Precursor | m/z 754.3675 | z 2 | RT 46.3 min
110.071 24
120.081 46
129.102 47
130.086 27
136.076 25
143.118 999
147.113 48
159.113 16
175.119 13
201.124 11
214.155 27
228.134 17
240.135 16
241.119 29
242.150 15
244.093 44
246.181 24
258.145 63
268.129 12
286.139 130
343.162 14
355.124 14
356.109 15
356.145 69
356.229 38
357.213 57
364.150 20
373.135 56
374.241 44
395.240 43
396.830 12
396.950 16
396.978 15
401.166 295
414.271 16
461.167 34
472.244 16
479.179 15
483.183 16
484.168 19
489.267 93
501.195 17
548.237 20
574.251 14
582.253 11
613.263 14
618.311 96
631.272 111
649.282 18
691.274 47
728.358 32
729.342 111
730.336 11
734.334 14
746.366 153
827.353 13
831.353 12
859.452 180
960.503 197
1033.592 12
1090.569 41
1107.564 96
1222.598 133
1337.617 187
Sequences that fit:
- (+57.02)-IDDFTIQEDQVK, probability 0.80
- anything else, probability 0.20
Fragment matches:
147.113: y1
246.181: y2
374.241: y3
489.267: y4
618.311: y5
746.366: y6
859.452: y7
960.503: y8
1107.564: y9
1222.598: y10
1337.617: y11
286.139: b2
401.166: b3
548.237: b4
649.282: b5
129.102: y1-H2O
130.086: y1-NH3
356.229: y3-H2O
357.213: y3-NH3
472.244: y4-NH3
728.358: y6-H2O
729.342: y6-NH3
268.129: b2-H2O
631.272: b5-H2O
143.118: a1
258.145: a2
214.155: internal IQ-CO
228.134: internal QV
242.150: internal IQ
244.093: internal DQ
343.162: internal DQV
355.124: internal QED-H2O
364.150: internal DFT
373.135: internal QED
479.179: internal DDFT
501.195: internal QEDQ
120.081: imm. F

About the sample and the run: Organism of origin: Schistosoma mansoni. Protein cleavage by trypsin.